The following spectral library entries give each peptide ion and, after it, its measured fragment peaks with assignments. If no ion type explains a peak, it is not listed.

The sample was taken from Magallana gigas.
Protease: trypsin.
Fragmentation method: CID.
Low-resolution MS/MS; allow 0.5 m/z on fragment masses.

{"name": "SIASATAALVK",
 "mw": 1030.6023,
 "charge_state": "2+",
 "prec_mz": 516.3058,
 "x": [173.1, 201.1, 272.3, 430.3, 501.5, 503.4, 507.5, 531.3, 602.5, 673.6, 760.5, 813.6, 831.5, 885.5],
 "relInt": [20, 19, 4, 9, 8, 4, 40, 4, 20, 50, 17, 11, 100, 7],
 "annotation": ["a2+", "b2+", "b3+", "b5+ or y4+", "y5+", "a6+", "p-H2O++", "b6+", "y6+ or b7+", "y7+", "y8+", "y9-H2O+", "y9+", "b10+"]}
Estimated confidence: 0.99

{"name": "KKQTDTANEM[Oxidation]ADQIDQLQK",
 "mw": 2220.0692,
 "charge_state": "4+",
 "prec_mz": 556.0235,
 "x": [450.8, 493.4, 516.2, 531.2, 582.5, 618.1, 631.4, 632.4, 650.0, 675.6, 692.6, 739.6, 744.5, 796.2, 853.6, 872.5, 917.6],
 "relInt": [21, 29, 23, 29, 17, 19, 52, 9, 25, 27, 77, 100, 14, 13, 6, 6, 16],
 "annotation": ["b12+++", "b13+++", "y4+", "b14+++", "b10++", "b11++", "y5+", "y5+ iso1", "b17+++", "b12++", "b18+++", "b13++", "y6+", "b14++", "b15++", "y7+", "b16++"]}
Estimated confidence: 0.99

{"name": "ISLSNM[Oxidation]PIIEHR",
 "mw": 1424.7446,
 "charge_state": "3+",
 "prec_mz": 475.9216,
 "x": [173.2, 175.1, 201.2, 401.3, 409.3, 556.9, 613.5, 657.0, 764.5],
 "relInt": [3, 2, 8, 3, 8, 22, 100, 56, 3],
 "annotation": ["a2+", "y1+", "b2+", "b4+", "y10+++", "y9++", "y10++", "y11++", "y6+"]}
Estimated confidence: 0.99

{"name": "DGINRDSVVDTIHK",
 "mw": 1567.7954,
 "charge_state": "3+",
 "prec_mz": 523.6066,
 "x": [249.7, 284.2, 356.9, 397.5, 406.5, 420.4, 429.4, 449.9, 466.5, 485.5, 498.4, 499.3, 556.4, 585.6, 595.3, 613.4, 614.4, 642.7, 671.4, 694.4, 699.1, 712.3, 713.4, 758.4, 759.5, 811.5, 839.4, 857.4, 858.5],
 "relInt": [4, 4, 38, 10, 28, 13, 9, 9, 10, 80, 15, 4, 6, 4, 10, 59, 14, 63, 9, 9, 14, 100, 18, 17, 4, 5, 10, 46, 13],
 "annotation": ["y4++", "y2+", "y6++", "y7-H2O++ or y3+", "y7++", "b8-H2O++", "b8++", "y8++", "y12+++", "y13+++", "y4+", "y4+ iso1", "b5+", "y10++", "y5-H2O+", "y5+", "y5+ iso1", "y11++", "b6+", "y6-H2O+", "y12++", "y6+", "y6+ iso1", "b7+", "b7+ iso1", "y7+", "b8-H2O+", "b8+", "b8+ iso1"]}
Estimated confidence: 0.99

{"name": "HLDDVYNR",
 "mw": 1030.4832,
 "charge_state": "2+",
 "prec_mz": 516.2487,
 "x": [175.2, 223.2, 251.2, 271.2, 348.3, 366.2, 452.4, 481.3, 482.3, 507.6, 551.3, 666.4, 667.5, 715.4, 743.5, 764.4, 781.5, 782.5, 857.4, 894.5, 895.5],
 "relInt": [18, 14, 41, 13, 7, 6, 9, 19, 5, 62, 33, 20, 4, 6, 3, 3, 100, 26, 3, 29, 9],
 "annotation": ["y1+", "a2+", "b2+", "y2-H2O+", "b3-H2O+", "b3+", "y3+", "b4+", "b4+ iso1", "p-H2O++", "y4+", "y5+", "y5+ iso1", "a6+", "b6+", "y6-NH3+", "y6+", "y6+ iso1", "b7+", "y7+", "y7+ iso1"]}
Estimated confidence: 0.99

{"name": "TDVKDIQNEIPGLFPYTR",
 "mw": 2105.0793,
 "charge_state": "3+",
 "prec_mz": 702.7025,
 "x": [476.0, 522.4, 532.3, 536.4, 537.5, 579.0, 627.6, 655.9, 683.4, 684.5, 786.2, 796.5, 800.5, 853.5, 854.5, 950.6, 951.6, 1043.5, 1044.5, 1156.5, 1157.5],
 "relInt": [100, 28, 4, 22, 4, 81, 4, 4, 29, 10, 28, 4, 2, 7, 4, 77, 41, 16, 7, 42, 24],
 "annotation": ["y8++", "b9++", "y9++", "y4+", "y4+ iso1", "b10++", "b11++", "b12++", "y5+", "y5+ iso1", "b14++", "y6+", "b7+", "y7+", "y7+ iso1", "y8+", "y8+ iso1", "b9+", "b9+ iso1", "b10+", "b10+ iso1"]}
Estimated confidence: 0.99